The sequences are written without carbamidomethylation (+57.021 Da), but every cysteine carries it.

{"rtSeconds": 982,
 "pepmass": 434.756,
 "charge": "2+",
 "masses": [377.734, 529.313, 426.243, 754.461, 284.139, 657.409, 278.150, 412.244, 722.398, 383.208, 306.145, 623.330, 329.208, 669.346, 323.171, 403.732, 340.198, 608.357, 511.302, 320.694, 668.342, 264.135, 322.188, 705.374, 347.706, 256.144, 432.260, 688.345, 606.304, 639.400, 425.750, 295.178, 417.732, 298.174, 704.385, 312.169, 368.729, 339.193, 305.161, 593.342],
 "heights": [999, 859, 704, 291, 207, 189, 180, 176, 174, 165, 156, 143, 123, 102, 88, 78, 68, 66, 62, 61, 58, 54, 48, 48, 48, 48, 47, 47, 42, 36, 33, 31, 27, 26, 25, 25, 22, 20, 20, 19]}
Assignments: 377.734 -> y6 2+ | 529.313 -> y4 | 426.243 -> precursor-NH3 2+ | 754.461 -> y6 | 284.139 -> internal-PW | 657.409 -> y5 | 722.398 -> b6 | 383.208 -> internal-PWV | 623.330 -> b5 | 329.208 -> y5 2+ | 323.171 -> b3-NH3 | 340.198 -> b3 | 608.357 -> internal-PKPWV | 511.302 -> y4-H2O | 320.694 -> y5-NH3 2+ | 322.188 -> b3-H2O | 705.374 -> b6-NH3 | 256.144 -> internal-PW-CO | 432.260 -> y3 | 606.304 -> b5-NH3 | 425.750 -> precursor-H2O 2+ | 704.385 -> b6-H2O | 312.169 -> b5 2+
Peptide candidates:
  NPKPWVK	99%
PTMs: none
Formula: C42H65N11O9
Calculated monoisotopic mass: 867.4967 Da
Bond coverage: 6 of 6
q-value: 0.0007
From protein: Aconitate hydratase (acnA, Q1DCK3)
Organism: Myxococcus xanthus
Precursor neutral mass: 867.497 Da
Termini: one end was not made by the enzyme

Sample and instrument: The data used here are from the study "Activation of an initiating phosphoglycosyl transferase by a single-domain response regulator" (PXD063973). The biological source of the sample is Myxococcus xanthus DK 1622. Conditions of this sample: strain: DK1622 background; material: cells. The peptides result from digestion with trypsin. Instrument and fragmentation method: Orbitrap Exploris 480, HCD.